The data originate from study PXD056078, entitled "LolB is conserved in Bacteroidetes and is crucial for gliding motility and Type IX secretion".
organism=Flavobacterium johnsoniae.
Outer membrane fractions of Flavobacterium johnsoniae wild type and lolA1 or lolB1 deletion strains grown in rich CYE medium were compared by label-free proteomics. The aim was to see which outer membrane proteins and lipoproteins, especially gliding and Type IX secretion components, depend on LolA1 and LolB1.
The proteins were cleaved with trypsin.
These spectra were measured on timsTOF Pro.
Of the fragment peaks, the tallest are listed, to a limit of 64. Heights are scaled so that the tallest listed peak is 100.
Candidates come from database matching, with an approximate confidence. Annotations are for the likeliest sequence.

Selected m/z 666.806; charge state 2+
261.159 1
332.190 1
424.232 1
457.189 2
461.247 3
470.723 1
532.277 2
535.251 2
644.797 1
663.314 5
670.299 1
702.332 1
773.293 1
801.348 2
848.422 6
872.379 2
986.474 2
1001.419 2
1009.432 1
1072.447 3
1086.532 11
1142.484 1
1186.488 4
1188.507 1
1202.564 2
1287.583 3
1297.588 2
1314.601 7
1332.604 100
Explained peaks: 261.159 y(2), 332.190 y(3), 424.232 internal THK(cam), 532.277 y(5), 535.251 y(9)-NH3²⁺, 663.314 y(6), 670.299 b(5), 801.348 b(6), 848.422 y(7), 872.379 b(7), 1001.419 b(8), 1072.447 b(9), 1086.532 y(9), 1186.488 b(10), 1332.604 precursor
Putative IDs:
* MDTHK(cam)MAEANK | 85%
PTMs: carbamidomethylation on K5 | Chemical formula: C53H89N17O19S2 | Theoretical neutral mass: 1331.5962 Da | Intensity explained: 84% | Bond coverage: 8 of 10 | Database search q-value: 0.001 | From protein: Small ribosomal subunit protein uS7 (rpsG, A5FMY4) | Order not shown by the fragments: M1-D2, T3-H4